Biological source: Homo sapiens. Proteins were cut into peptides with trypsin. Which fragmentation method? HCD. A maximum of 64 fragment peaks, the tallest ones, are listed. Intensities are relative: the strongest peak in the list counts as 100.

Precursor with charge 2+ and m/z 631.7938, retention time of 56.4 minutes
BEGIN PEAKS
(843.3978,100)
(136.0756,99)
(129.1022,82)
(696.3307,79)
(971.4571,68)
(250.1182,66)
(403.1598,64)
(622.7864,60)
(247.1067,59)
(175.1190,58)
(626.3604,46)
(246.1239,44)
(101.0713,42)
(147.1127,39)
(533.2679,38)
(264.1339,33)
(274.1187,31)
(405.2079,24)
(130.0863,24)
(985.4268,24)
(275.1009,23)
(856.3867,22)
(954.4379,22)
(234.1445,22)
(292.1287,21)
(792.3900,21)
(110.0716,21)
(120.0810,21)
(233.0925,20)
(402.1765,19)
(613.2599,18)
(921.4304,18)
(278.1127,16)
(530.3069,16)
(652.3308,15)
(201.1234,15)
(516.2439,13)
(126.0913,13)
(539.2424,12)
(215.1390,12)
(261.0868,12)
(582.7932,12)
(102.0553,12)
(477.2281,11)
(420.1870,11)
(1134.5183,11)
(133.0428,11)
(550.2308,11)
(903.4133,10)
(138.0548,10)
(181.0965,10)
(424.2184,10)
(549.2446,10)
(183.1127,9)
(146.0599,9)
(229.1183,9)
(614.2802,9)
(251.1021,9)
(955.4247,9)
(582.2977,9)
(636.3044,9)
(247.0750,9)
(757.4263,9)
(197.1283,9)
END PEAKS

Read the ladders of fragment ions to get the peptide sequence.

Precursor record: m/z 631.7938 | charge 2+ | neutral mass 1261.573 Da.

y series (read from the C-terminus; start 19.018, water plus a proton):
y1 175.1190: +156.1012 = R
y3 405.2079: +230.0889 = possibly E + T, or M + V
y4 533.2679: +128.0600 = Q
y5 696.3307: +163.0628 = Y
y6 843.3978: +147.0671 = F
y7 971.4571: +128.0593 = Q
y8 1134.5183: +163.0612 = Y
Spacing between the final y ion and MH+: 128.06 = Q

With a proton (1.007) as the starting point, the b ladder from the N-terminus reads:
b2 292.1287: +291.1214 = possibly Q + Y
b3 420.1870: +128.0583 = Q

Combined: QYQFYQ[230.0889 Da]R. These steps give only the mass of each gap.

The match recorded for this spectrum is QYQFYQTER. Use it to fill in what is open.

230.0889 = TE (calculated 230.090)
Whole peptide: calculated 1261.573 Da, measured 1261.573.

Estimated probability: 0.99
Ions assigned:
ion	m/z
a1	101.0713
E immonium	102.0553
F immonium	120.0810
Y immonium	136.0756
y1	175.1190
a2	264.1339
b2-H2O	274.1187
b2-NH3	275.1009
b2	292.1287
b3-H2O	402.1765
b3-NH3	403.1598
y3	405.2079
b3	420.1870
y7-H2O^2	477.2281
y4-NH3	516.2439
y4	533.2679
b4-H2O	549.2446
b4-NH3	550.2308
prec-H2O^2	622.7864
y5	696.3307
y6	843.3978
y7-NH3	954.4379
y7	971.4571
y8	1134.5183